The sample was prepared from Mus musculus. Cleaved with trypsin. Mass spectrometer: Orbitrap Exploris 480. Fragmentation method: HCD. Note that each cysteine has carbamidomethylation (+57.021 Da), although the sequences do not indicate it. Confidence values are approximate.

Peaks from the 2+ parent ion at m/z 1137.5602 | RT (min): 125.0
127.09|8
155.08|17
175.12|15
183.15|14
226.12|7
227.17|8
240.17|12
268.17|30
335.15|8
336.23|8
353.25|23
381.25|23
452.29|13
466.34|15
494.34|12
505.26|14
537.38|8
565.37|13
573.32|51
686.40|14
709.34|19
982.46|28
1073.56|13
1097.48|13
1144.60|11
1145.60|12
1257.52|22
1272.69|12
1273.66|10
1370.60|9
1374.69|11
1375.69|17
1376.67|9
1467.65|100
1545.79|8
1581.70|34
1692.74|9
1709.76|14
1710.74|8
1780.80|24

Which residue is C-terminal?
R = arginine.

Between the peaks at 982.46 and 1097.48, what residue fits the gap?
The spacing of 115.02 matches aspartate (D), whose residue mass is 115.03.

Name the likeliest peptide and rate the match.
GPILLAQNPICDCLGFGICR [secure]

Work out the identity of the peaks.
a2 at 127.09, b2 at 155.08, y1 at 175.12, internal-IL at 227.17, a3 at 240.17, b3 at 268.17, y2 at 335.15, a4 at 353.25, b4 at 381.25, a5 at 466.34, b5 at 494.34, y4 at 505.26, a6 at 537.38, b6 at 565.37, y6 at 709.34, y8 at 982.46, y9 at 1097.48, y10 at 1257.52, y11 at 1370.60, y12 at 1467.65, y13 at 1581.70, y14-17 at 1692.74, y14 at 1709.76, y15 at 1780.80

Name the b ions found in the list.
b2, b3, b4, b5 and b6.